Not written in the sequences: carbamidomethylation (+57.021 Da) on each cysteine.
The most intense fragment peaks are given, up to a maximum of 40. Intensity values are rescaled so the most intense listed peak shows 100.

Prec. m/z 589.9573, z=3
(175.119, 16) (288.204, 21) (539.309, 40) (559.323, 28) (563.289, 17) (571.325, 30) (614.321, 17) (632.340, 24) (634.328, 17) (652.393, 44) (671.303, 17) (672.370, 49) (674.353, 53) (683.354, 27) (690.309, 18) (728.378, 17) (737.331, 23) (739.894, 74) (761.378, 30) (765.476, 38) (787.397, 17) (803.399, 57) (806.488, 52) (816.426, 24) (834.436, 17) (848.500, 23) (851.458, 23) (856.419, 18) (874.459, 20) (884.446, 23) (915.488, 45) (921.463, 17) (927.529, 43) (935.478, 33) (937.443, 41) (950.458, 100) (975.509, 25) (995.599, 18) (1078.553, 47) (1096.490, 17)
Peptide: CELMRPPPDTPIGER, firm
PTMs: only the fixed ones
Calculated monoisotopic mass: 1766.8444 Da
Share of listed intensity explained: 29%
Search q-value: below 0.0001
Peaks accounted for: y13²⁺ = 739.894 | y12-H2O²⁺ = 674.353 | y6 = 672.370 | y10 = 1078.553 | y5 = 571.325 | y12²⁺ = 683.354 | y8 = 884.446 | b5 = 690.309 | y7 = 787.397 | b9 = 1096.490 | y1 = 175.119
Further peaks fit a co-eluting peptide: KNELENQM(ox)LLNLHR (3+), giving y4 = 539.309 | b5 = 614.321 | y5 = 652.393 | y6 = 765.476 | b7 = 856.419

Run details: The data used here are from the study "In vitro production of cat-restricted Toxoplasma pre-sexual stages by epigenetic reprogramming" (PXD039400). The study's record names Homo sapiens and Toxoplasma gondii RH. Sample conditions: strain: RH AP2XII-1 mAID / AP2XI-2 mAID; material: infected human foreskin fibroblast cells; genotype: AP2XII-1 and AP2XI-2 conditional double knockdown (auxin-inducible degron); treatment: indole-3-acetic acid (AP2 depletion); time: 48 h; medium: DMEM with 10% fetal bovine serum. The proteins underwent trypsin digestion. Which instrument? Q Exactive HF.